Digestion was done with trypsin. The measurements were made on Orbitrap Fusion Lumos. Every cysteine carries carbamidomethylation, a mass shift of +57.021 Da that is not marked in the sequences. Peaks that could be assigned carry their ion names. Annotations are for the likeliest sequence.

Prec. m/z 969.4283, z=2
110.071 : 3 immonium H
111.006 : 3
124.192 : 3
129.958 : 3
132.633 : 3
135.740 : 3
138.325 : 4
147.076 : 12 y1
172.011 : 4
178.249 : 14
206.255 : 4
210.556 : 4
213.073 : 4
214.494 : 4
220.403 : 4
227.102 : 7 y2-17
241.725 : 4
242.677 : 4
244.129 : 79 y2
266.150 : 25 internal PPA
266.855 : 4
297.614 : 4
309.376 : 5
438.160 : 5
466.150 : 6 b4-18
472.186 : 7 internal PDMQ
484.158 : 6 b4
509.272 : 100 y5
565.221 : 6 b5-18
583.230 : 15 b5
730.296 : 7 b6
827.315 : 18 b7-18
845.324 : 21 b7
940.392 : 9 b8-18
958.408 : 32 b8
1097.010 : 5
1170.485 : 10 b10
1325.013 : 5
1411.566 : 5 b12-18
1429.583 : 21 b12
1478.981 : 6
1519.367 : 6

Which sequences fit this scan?
ECGHVFDLPDMQPPAPQ
How sure: near certain, 99%

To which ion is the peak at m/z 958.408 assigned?
The ion at m/z 958.408 is b8, corresponding to the first 8 residues (ECGHVFDL), charge 1+.